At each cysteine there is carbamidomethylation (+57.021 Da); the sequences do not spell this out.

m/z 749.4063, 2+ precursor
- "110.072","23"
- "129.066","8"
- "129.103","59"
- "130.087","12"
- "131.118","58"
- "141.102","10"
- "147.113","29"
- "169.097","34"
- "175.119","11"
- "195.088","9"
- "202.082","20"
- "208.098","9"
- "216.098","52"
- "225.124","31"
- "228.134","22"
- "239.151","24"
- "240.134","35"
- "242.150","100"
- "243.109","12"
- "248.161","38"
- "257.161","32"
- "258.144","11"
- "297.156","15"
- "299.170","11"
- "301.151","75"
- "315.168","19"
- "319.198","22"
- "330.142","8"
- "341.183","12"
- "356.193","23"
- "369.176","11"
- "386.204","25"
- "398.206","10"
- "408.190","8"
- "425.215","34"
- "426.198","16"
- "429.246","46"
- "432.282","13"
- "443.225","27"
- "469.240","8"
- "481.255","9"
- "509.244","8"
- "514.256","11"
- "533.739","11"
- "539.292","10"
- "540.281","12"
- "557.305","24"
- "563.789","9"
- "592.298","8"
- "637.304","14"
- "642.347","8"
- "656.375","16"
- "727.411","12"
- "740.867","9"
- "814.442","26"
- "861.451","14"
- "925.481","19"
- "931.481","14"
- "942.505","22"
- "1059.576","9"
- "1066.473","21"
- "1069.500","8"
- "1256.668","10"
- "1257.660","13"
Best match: LQNSIQSAVQKPAN (confidence 0.99)
Molecular formula: C63H108N20O22 | Monoisotopic mass: 1496.7947 Da | Mass error: +2.2 ppm | Matched intensity: 46% | Protein match: Apolipophorin-3b (P10762) | Observed mass: 1496.798 Da | Cleavage: one end was not made by the enzyme | Order not fixed by the main ion series: L1-Q2, P12-N14
Peak annotations: 225.124 b2-NH3; 240.134 internal SAV-H2O; 242.150 b2; 258.144 internal SAV; 297.156 internal NSI-H2O; 299.170 internal AVQ; 301.151 y3; 315.168 internal NSI; 330.142 internal QNS; 356.193 b3; 386.204 internal QSAV; 425.215 b4-H2O; 426.198 b4-NH3; 429.246 y4; 443.225 b4; 540.281 y5-NH3; 557.305 y5; 656.375 y6; 727.411 y7; 814.442 y8; 925.481 y9-NH3; 942.505 y9; 1256.668 y12

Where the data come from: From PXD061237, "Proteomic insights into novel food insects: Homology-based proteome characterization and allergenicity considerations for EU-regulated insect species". The sample: material: dried whole insect powder. Enzymatic digestion was performed using trypsin. MS/MS acquired on Q Exactive HF.